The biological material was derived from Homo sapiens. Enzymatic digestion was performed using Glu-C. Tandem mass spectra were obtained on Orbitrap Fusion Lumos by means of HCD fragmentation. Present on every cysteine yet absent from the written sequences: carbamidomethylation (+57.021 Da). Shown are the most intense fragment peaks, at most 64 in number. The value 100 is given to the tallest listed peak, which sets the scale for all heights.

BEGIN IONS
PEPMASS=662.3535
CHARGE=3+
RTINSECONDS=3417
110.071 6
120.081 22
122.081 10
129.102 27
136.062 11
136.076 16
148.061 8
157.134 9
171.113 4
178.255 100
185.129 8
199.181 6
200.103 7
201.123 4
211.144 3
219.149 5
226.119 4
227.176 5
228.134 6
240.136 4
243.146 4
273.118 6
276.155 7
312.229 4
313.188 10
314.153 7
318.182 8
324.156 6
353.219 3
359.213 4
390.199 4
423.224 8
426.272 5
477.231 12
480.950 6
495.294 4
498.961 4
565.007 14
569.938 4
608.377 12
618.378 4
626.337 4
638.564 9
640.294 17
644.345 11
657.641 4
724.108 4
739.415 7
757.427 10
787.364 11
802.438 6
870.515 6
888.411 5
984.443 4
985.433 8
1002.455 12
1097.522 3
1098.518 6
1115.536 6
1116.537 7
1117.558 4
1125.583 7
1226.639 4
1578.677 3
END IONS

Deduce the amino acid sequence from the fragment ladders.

The neutral mass calculated from the precursor m/z 662.3535 and charge 3+ is 1984.039 Da.

y series (read from the C-terminus; start 19.018, water plus a proton):
y1 148.061: +129.043 = E
y2 276.155: +128.094 = K
y3 390.199: +114.044 = N
y4 477.231: +87.032 = S
y5 640.294: +163.063 = Y
y6 787.364: +147.070 = F
y7 888.411: +101.047 = T
y8 1002.455: +114.044 = N
y9 1115.536: +113.081 = L/I
From the end of the y ladder to the whole peptide (MH+): 869.51 = a gap, left open

Reading from the N-terminal end, the b series starts at a proton (1.007):
b2 185.129: +184.122 = a gap that may be A + L/I (this step gives no order)
b3 313.188: +128.059 = Q
b4 426.272: +113.084 = L/I
b6 644.345: +218.073 = a gap that may be A + M(+15.99), or M + S (this step gives no order)
b7 757.427: +113.082 = L/I
b8 870.515: +113.088 = L/I

From these steps alone: [184.122]QL[218.073]LLLNTFYSNKE. Any L could be I.

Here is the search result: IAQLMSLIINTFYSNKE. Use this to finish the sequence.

Gap 184.122 -> IA (184.121)
Gap 218.073 -> MS (218.073)
Its calculated mass is 1984.034 Da, and the precursor gives 1984.039.

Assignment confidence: confident, 99%
Matched peaks:
120.081 → F immonium
640.294 → y5
136.076 → Y immonium
477.231 → y4
1002.455 → y8
787.364 → y6
644.345 → b6
757.427 → b7
313.188 → b3
157.134 → a2
185.129 → b2
148.061 → y1
985.433 → y8-NH3
276.155 → y2
739.415 → b7-H2O
1116.537 → y9 13C
1115.536 → y9
870.515 → b8
1098.518 → y9-NH3
888.411 → y7
426.272 → b4
390.199 → y3
626.337 → b6-H2O
984.443 → y8-H2O
1097.522 → y9-H2O